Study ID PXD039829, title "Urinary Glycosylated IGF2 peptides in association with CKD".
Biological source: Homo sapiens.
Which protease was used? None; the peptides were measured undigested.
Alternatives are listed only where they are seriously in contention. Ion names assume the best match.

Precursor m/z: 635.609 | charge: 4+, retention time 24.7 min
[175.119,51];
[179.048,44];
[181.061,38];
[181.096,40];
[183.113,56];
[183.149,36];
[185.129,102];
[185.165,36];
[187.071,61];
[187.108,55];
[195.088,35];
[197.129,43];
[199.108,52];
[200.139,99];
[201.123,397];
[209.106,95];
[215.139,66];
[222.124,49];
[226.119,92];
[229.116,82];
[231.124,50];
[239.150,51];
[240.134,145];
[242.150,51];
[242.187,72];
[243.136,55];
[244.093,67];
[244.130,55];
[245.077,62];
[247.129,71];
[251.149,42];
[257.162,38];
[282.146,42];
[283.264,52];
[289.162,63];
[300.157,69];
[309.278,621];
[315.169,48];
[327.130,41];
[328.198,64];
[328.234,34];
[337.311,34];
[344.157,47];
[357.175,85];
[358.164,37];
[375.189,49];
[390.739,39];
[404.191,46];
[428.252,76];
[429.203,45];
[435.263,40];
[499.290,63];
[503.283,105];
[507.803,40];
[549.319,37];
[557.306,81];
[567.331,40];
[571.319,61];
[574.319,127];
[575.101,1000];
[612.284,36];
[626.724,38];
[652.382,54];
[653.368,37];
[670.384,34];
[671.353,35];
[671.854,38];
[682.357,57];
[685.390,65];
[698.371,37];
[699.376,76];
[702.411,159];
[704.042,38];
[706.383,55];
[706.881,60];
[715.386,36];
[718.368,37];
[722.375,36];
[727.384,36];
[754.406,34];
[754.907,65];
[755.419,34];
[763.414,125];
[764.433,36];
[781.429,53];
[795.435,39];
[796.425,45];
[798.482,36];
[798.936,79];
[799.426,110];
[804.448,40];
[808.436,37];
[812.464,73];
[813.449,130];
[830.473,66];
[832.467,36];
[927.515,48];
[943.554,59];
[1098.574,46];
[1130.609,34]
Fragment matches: 185.129 is b2+, 229.116 is y2-H2O+, 243.136 is y4-H2O++, 247.129 is y2+, 282.146 is internal LEG-H2O, 300.157 is internal LEG, 315.169 is internal KDA, 328.198 is internal QKA, 328.234 is internal KAK, 357.175 is y3-H2O+, 358.164 is y3-NH3+, 375.189 is y3+, 428.252 is b4+, 435.263 is b8++, 499.290 is b5+, 503.283 is y4+, 507.803 is y9++, 574.319 is y5+, 685.390 is y6-NH3+, 702.411 is y6+, 706.383 is y13-NH3++, 706.881 is y13-NH3++ isotope, 754.406 is b14-H2O++, 754.907 is b14-NH3++, 763.414 is b14++, 798.936 is b15++, 812.464 is y7-H2O+, 813.449 is y7-NH3+, 830.473 is y7+, 943.554 is y8+
Candidates:
1) ALKDAKNKLEGLEDALQKAKQDL (very strong, 99%)
Mods: none
Explained intensity: 29%
Cleavages seen: 12 of 22
Stretches of unproven order: A1-L2, K3-D4, K6-K8, L9-D14, D22-L23